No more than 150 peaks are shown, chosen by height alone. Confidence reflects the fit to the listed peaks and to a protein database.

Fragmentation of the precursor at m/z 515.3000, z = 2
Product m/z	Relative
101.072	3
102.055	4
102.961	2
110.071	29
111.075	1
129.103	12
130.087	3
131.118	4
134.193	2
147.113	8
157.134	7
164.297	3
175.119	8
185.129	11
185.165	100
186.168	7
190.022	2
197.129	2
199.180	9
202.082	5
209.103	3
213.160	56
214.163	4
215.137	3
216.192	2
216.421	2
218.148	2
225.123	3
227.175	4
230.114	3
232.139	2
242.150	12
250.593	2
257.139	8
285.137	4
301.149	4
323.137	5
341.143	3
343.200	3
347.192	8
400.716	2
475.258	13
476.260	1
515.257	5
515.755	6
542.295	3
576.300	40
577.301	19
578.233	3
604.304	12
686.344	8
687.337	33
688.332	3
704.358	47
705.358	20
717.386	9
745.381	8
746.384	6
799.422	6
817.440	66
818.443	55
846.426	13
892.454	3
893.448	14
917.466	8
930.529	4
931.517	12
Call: VLIQTQAEK
Posterior probability: 0.99
Modifications: none
Molecular formula: C45H80N12O15
Theoretical neutral mass: 1028.5866 Da
Bond coverage: 6 of 8
Protein match: Dicarboxylate carrier 2 (Dic2, Q9VDM3)
Protein positions: 41-49
Precursor neutral mass: 1028.585 Da
Order not shown by the fragments: T5-Q6, A7-E8
Fragment ions: Imm-Q at 101.072 | Imm-E at 102.055 | y(1)-H2O at 129.103 | y(1)-NH3 at 130.087 | y(1) at 147.113 | a(2) at 185.165 | a(2) isotope at 186.168 | internal LI-CO at 199.180 | b(2) at 213.160 | b(2) isotope at 214.163 | internal LI at 227.175 | internal QT at 230.114 | internal IQ at 242.150 | internal TQA at 301.149 | internal IQT at 343.200 | y(3) at 347.192 | y(5) at 576.300 | y(5) isotope at 577.301 | y(6)-H2O at 686.344 | y(6)-NH3 at 687.337 | y(6) at 704.358 | y(6) isotope at 705.358 | y(7) at 817.440 | y(7) isotope at 818.443 | y(8) at 930.529

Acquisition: Organism(s): Drosophila melanogaster. Conditions of this sample: strain: w1118; material: sperm from seminal vesicles; time: 7 days old; medium: cornmeal medium. Digest: trypsin. The mass spectrometer used for acquisition was Q Exactive.